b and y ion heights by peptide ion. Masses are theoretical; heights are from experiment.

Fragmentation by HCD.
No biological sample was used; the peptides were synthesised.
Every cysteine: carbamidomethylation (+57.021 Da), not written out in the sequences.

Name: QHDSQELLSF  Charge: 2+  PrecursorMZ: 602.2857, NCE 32
(166.086 76) (y(1)); (253.118 100) (y(2)); (266.125 6) (b(2))
(298.625 2) (b(5)^2); (363.146 15) (b(6)^2); (366.202 2) (y(3))
(381.152 5) (b(3)); (419.688 8) (b(7)^2); (468.184 7) (b(4))
(596.242 13) (b(5)); (725.285 73) (b(6)); (838.369 82) (b(7))
(951.453 25) (b(8)); (1038.485 4) (b(9))

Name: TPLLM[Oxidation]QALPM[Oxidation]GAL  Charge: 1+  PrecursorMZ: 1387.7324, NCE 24
(312.192 1) (b(3)); (425.276 1) (b(4)); (504.249 16) (y(5))
(572.311 1) (b(5)); (617.333 5) (y(6)); (688.370 1) (y(7))
(700.370 6) (b(6)); (771.407 17) (b(7)); (816.428 2) (y(8))
(884.491 100) (b(8)); (963.464 3) (y(9)); (981.544 1) (b(9))
(1076.548 2) (y(10)); (1128.579 5) (b(10)); (1185.601 2) (b(11))
(1189.632 1) (y(11)); (1256.638 12) (b(12)); (1286.685 1) (y(12))

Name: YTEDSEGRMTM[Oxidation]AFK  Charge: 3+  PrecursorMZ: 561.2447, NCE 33
(147.113 40) (y(1)); (183.113 1) (y(3)^2); (265.118 24) (b(2))
(294.181 26) (y(2)); (365.218 10) (y(3)); (479.236 13) (y(8)^2)
(509.188 4) (b(4)); (512.254 5) (y(4)); (543.757 5) (y(9)^2)
(587.273 35) (y(10)^2); (613.301 19) (y(5)); (644.787 41) (y(11)^2)
(709.308 100) (y(12)^2); (744.342 4) (y(6)); (759.832 88) (y(13)^2)
(957.464 4) (y(8)); (1173.539 1) (y(10)); (1288.566 3) (y(11))

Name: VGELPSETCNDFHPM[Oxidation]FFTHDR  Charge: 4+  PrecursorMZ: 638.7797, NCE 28
(157.097 15) (b(2)); (175.119 5) (y(1)); (286.140 43) (b(3))
(399.224 17) (b(4)); (427.205 1) (y(3)); (450.873 1) (y(10)^3)
(496.277 2) (b(5)); (527.230 1) (y(12)^3); (528.253 3) (y(4))
(533.742 12) (y(8)^2); (580.573 3) (y(13)^3); (583.309 3) (b(6))
(602.272 3) (y(9)^2); (614.256 5) (y(14)^3); (675.806 10) (y(10)^2)
(686.281 1) (y(16)^3); (712.351 3) (b(7)); (718.632 100) (y(17)^3)
(733.320 3) (y(11)^2); (756.326 8) (y(18)^3); (790.341 12) (y(12)^2)
(813.399 1) (b(8)); (870.356 11) (y(13)^2); (920.880 13) (y(14)^2)
(985.401 4) (y(15)^2); (1028.917 7) (y(16)^2); (1066.477 4) (y(8))
(1077.444 4) (y(17)^2)

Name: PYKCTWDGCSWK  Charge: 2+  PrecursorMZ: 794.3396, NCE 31
(147.113 18) (y(1)); (261.123 43) (b(2)); (333.192 18) (y(2))
(389.218 24) (b(3)); (420.224 18) (y(3)); (549.249 15) (b(4))
(580.255 7) (y(4)); (600.234 3) (y(9)^2); (637.276 69) (y(5))
(650.297 10) (b(5)); (664.282 81) (y(10)^2); (745.813 25) (y(11)^2)
(752.303 28) (y(6)); (836.376 6) (b(6)); (938.383 25) (y(7))
(951.403 15) (b(7)); (1008.424 4) (b(8)); (1039.430 58) (y(8))
(1199.461 100) (y(9)); (1255.487 5) (b(10)); (1327.556 37) (y(10))
(1490.619 11) (y(11))

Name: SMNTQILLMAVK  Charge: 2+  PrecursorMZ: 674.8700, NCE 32
(147.113 45) (y(1)); (219.080 63) (b(2)); (246.181 28) (y(2))
(317.218 44) (y(3)); (333.123 21) (b(3)); (434.170 24) (b(4))
(448.259 59) (y(4)); (508.812 1) (y(9)^2); (561.343 54) (y(5))
(674.427 100) (y(6)); (787.511 85) (y(7)); (901.481 3) (b(8))
(915.570 47) (y(8)); (1016.617 43) (y(9)); (1032.522 1) (b(9))
(1130.660 54) (y(10))

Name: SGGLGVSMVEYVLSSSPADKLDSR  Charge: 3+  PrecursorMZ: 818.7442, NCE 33
(145.061 25) (b(2)); (175.119 17) (y(1)); (202.082 84) (b(3))
(262.151 93) (y(2)); (315.166 23) (b(4)); (372.188 42) (b(5))
(377.178 10) (y(3)); (451.241 7) (y(8)^2); (471.256 20) (b(6))
(490.262 13) (y(4)); (581.789 12) (y(11)^2); (618.357 35) (y(5))
(687.865 9) (y(13)^2); (733.384 9) (y(6)); (769.396 23) (y(14)^2)
(804.421 6) (y(7)); (833.918 30) (y(15)^2); (883.452 30) (y(16)^2)
(901.474 76) (y(8)); (948.972 24) (y(17)^2); (988.506 40) (y(9))
(992.488 100) (y(18)^2); (1042.022 22) (y(19)^2); (1070.533 58) (y(20)^2)
(1075.538 44) (y(10)); (1162.570 84) (y(11)); (1275.654 70) (y(12))
(1374.722 22) (y(13)); (1537.786 17) (y(14)); (1666.828 9) (y(15))

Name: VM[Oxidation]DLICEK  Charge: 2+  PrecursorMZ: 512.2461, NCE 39
(147.113 38) (y(1)); (247.111 12) (b(2)); (276.155 19) (y(2))
(362.138 24) (b(3)); (436.186 100) (y(3)); (475.222 5) (b(4))
(549.270 31) (y(4)); (662.354 16) (y(5)); (777.381 26) (y(6))
(924.417 6) (y(7))

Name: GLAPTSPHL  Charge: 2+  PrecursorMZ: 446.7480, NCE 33
(132.102 15) (y(1)); (171.113 100) (b(2)); (242.150 13) (b(3))
(269.161 32) (y(2)); (326.177 88) (y(6)^2); (361.695 4) (y(7)^2)
(366.214 65) (y(3)); (453.246 21) (y(4)); (554.293 42) (y(5))
(651.346 67) (y(6)); (722.383 19) (y(7))

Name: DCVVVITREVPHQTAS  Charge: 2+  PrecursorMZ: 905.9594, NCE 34
(276.065 61) (b(2)); (375.133 53) (b(3)); (406.193 10) (y(4))
(474.202 46) (b(4)); (536.776 12) (b(9)^2); (543.252 13) (y(5))
(573.270 10) (b(5)); (640.305 43) (y(6)); (686.354 6) (b(6))
(703.366 29) (b(12)^2); (718.896 9) (y(13)^2); (767.396 36) (b(13)^2)
(817.920 21) (b(14)^2); (848.446 11) (y(15)^2); (853.438 17) (b(15)^2)
(1072.546 21) (b(9)); (1125.565 22) (y(10)); (1171.614 100) (b(10))
(1238.649 30) (y(11)); (1337.717 29) (y(12)); (1405.726 18) (b(12))
(1436.786 12) (y(13)); (1535.854 9) (y(14))

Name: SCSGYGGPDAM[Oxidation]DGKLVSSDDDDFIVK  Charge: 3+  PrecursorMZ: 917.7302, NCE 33
(147.113 34) (y(1)); (246.181 63) (y(2)); (248.070 100) (b(2))
(335.102 17) (b(3)); (359.265 28) (y(3)); (392.123 21) (b(4))
(506.334 33) (y(4)); (621.361 23) (y(5)); (736.388 17) (y(6))
(769.391 6) (y(14)^2); (851.415 15) (y(7)); (881.309 6) (b(9))
(900.422 13) (y(16)^2); (935.941 7) (y(17)^2); (966.441 16) (y(8))
(1041.980 12) (y(19)^2); (1053.474 22) (y(9)); (1070.491 12) (y(20)^2)
(1099.002 25) (y(21)^2); (1140.505 75) (y(10)); (1239.574 39) (y(11))
(1252.560 6) (y(24)^2); (1352.658 27) (y(12)); (1537.774 13) (y(14))

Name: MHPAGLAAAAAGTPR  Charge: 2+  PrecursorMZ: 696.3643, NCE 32
(175.119 1) (y(1)); (269.107 79) (b(2)); (272.172 2) (y(2))
(366.159 2) (b(3)); (373.219 2) (y(3)); (430.241 2) (y(4))
(437.197 2) (b(4)); (494.218 1) (b(5)); (501.278 3) (y(5))
(562.315 15) (y(13)^2); (572.315 4) (y(6)); (607.302 2) (b(6))
(630.844 5) (y(14)^2); (643.352 6) (y(7)); (678.339 2) (b(7))
(714.389 10) (y(8)); (785.426 15) (y(9)); (898.510 3) (y(10))
(955.532 13) (y(11)); (1026.569 9) (y(12)); (1123.622 100) (y(13))

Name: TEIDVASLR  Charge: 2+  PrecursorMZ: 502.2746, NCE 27
(175.119 17) (y(1)); (231.098 97) (b(2)); (288.203 2) (y(2))
(344.182 8) (b(3)); (375.235 10) (y(3)); (387.229 4) (y(7)^2)
(446.272 36) (y(4)); (459.209 9) (b(4)); (545.341 27) (y(5))
(558.277 3) (b(5)); (660.367 68) (y(6)); (773.452 100) (y(7))
(902.494 4) (y(8))

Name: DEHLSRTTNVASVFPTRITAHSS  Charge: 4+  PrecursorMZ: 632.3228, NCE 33
(106.050 70) (y(1)); (193.082 67) (y(2)); (245.077 22) (b(2))
(330.141 22) (y(3)); (382.136 90) (b(3)); (470.728 19) (b(8)^2)
(485.259 33) (y(9)^2); (495.220 18) (b(4)); (527.749 100) (b(9)^2)
(558.793 22) (y(10)^2); (563.297 24) (y(16)^3); (577.283 84) (b(10)^2)
(608.328 42) (y(11)^2); (612.802 44) (b(11)^2); (651.844 47) (y(12)^2)
(656.318 42) (b(12)^2); (678.024 23) (y(19)^3); (687.362 47) (y(13)^2)
(709.371 33) (b(19)^3); (715.719 42) (y(20)^3); (761.405 29) (y(21)^3)
(844.442 18) (y(16)^2); (969.511 43) (y(9)); (1054.491 16) (b(9))
(1099.072 17) (b(20)^2)